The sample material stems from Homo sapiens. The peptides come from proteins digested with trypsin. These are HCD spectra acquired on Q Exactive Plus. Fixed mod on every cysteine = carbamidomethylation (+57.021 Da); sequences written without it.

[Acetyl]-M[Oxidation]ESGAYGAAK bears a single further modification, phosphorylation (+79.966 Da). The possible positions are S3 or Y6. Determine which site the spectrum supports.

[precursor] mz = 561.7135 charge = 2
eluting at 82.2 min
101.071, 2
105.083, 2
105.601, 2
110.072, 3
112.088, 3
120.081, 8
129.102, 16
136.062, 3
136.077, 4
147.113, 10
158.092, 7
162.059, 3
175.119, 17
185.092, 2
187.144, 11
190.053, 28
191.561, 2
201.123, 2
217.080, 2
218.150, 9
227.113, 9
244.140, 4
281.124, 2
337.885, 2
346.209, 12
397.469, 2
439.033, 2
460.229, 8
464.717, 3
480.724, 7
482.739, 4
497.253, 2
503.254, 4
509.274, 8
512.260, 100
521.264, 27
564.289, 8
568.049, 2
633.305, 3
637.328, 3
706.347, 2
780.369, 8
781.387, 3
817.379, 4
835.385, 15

So it is S3: [Acetyl]-M[Oxidation]ES[Phospho]GAYGAAK. Ion(s) y5 at 509.274 and y7 at 637.328: match for S3, no match for Y6.

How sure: high, 99%
Annotation:
| m/z | ion |
|---|---|
| 129.102 | y1-H2O |
| 136.077 | imm. Y |
| 147.113 | y1 |
| 162.059 | a1 |
| 190.053 | b1 |
| 201.123 | y2-NH3 |
| 218.150 | y2 |
| 346.209 | y4 |
| 509.274 | y5 |
| 637.328 | y7 |
| 706.347 | y8-H3PO4 |
| 835.385 | y9-H3PO4 |